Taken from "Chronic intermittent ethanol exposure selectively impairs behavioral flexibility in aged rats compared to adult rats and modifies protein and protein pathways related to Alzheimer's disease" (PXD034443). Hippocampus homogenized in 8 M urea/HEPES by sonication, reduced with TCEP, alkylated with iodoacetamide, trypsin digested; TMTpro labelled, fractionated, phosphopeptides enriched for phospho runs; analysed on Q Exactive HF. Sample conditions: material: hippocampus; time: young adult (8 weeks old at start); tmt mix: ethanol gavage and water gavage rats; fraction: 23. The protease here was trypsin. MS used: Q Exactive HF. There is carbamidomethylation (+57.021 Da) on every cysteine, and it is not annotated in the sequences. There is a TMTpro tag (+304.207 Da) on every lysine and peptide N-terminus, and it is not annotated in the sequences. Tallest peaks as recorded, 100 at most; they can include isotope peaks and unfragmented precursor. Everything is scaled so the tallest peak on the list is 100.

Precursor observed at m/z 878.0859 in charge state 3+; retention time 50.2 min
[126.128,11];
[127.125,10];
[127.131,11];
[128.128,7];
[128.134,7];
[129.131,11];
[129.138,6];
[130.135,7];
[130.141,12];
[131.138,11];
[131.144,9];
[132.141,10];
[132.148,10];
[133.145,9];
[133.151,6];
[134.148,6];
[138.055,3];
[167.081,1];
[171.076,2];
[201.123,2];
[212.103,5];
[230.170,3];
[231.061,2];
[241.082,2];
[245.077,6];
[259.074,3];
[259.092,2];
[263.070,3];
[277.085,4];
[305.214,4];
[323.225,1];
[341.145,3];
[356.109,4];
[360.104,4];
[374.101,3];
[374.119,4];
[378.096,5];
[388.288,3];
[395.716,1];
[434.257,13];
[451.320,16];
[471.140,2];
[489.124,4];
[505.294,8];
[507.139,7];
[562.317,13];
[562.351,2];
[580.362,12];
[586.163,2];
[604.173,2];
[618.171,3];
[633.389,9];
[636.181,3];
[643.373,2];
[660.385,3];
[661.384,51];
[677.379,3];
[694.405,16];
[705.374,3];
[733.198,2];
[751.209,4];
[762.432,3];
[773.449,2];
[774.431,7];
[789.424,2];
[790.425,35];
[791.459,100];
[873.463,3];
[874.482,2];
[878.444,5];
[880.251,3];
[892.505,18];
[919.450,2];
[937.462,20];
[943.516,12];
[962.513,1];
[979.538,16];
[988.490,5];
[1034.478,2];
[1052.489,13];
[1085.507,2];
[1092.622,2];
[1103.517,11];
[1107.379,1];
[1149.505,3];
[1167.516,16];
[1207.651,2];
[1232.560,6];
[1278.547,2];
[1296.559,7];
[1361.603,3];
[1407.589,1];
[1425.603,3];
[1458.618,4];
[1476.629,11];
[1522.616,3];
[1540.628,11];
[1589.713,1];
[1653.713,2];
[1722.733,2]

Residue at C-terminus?
K, lysine.

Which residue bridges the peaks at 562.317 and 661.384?
Observed difference: 99.067. Matching residue: valine (V). Residue mass: 99.068.

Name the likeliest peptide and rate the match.
EAGVEM(+15.99)DDEEDLSTPNEK
P(correct): 99%

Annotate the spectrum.
reporter ion at 126.128, reporter ion at 127.125, reporter ion at 127.131, reporter ion at 128.128, reporter ion at 128.134, reporter ion at 129.131, reporter ion at 129.138, reporter ion at 130.135, reporter ion at 130.141, reporter ion at 131.138, reporter ion at 131.144, reporter ion at 132.141, reporter ion at 132.148, reporter ion at 133.145, reporter ion at 133.151, reporter ion at 134.148, internal-LS at 201.123, internal-PN at 212.103, internal-DD at 231.061, internal-EE-H2O at 241.082, internal-DE at 245.077, internal-EM(+15.99)-H2O at 259.074, internal-EE at 259.092, internal-M(+15.99)D at 263.070, internal-EM(+15.99) at 277.085, cleaved tag at 305.214, internal-PNE at 341.145, internal-DEE-H2O at 356.109, internal-DDE at 360.104, internal-DEE at 374.119, internal-M(+15.99)DD at 378.096, b1 at 434.257, y1 at 451.320, b2 at 505.294, internal-EM(+15.99)DD at 507.139, b3 at 562.317, y2-H2O at 562.351, y2 at 580.362, a4 at 633.389, b4-H2O at 643.373, b4 at 661.384, y3-NH3 at 677.379, y3 at 694.405, a5 at 762.432, y4-H2O at 773.449, y4-NH3 at 774.431, b5 at 790.425, y4 at 791.459, b6-CH4SO at 873.463, y5 at 892.505, b6-H2O at 919.450, b6 at 937.462, y6-NH3 at 962.513, y6 at 979.538, b7-CH4SO at 988.490, b7-H2O at 1034.478, b7 at 1052.489, y7 at 1092.622, b8-CH4SO at 1103.517, b8-H2O at 1149.505, b8 at 1167.516, y8 at 1207.651, b9-CH4SO at 1232.560, b9-H2O at 1278.547, b9 at 1296.559, b10-CH4SO at 1361.603, b10-H2O at 1407.589, b10 at 1425.603, b11-CH4SO at 1476.629, b11-H2O at 1522.616, b11 at 1540.628, b12-CH4SO at 1589.713, b12 at 1653.713, b13-H2O at 1722.733

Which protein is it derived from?
Aspartate--tRNA ligase, cytoplasmic (Dars1, P15178), residues 357 to 374.

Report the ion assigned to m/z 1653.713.
The peak at m/z 1653.713 comes from b12, that is, the first 12 residues (EAGVEMDDEEDL), charge 1+.